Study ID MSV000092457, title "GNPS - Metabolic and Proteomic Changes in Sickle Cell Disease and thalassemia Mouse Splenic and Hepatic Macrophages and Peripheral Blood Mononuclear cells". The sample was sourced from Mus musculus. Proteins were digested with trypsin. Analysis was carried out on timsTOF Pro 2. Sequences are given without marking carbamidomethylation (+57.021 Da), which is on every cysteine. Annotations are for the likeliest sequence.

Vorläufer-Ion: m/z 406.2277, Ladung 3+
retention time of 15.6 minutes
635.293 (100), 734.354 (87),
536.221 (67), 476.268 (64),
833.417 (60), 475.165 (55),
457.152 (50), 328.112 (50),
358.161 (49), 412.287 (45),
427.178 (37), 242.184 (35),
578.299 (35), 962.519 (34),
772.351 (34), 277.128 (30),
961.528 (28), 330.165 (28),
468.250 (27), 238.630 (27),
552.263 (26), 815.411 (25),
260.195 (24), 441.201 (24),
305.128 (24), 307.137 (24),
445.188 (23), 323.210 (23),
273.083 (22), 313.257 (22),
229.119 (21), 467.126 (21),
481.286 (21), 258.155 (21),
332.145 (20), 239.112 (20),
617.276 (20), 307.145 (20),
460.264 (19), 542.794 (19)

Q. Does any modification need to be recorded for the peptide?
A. None.

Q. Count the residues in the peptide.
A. Length: 11 residues.

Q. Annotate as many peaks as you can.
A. y2-H2O at 242.18 | y2 at 260.20 | internal SEL at 330.17 | internal VEE at 358.16 | internal ALKV at 412.29 | internal VEES at 445.19 | internal EESE at 475.17 | y4 at 476.27 | y6 at 734.35 | y7-H2O at 815.41 | y7 at 833.42 | y8 at 961.53

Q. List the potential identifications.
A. AALKVEESELK
Reliability: near certain

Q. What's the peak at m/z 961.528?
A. m/z 961.528 is due to y8, that is, the last 8 residues (KVEESELK), charge 1+.

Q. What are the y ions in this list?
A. y2, y4, y6, y7 and y8.

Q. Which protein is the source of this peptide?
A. Ferroportin (Slc40a1, Q9JHI9), residues 237 to 247.

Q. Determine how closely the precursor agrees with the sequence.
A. The m/z should be 406.2310 in theory, so the error is -8.0 ppm.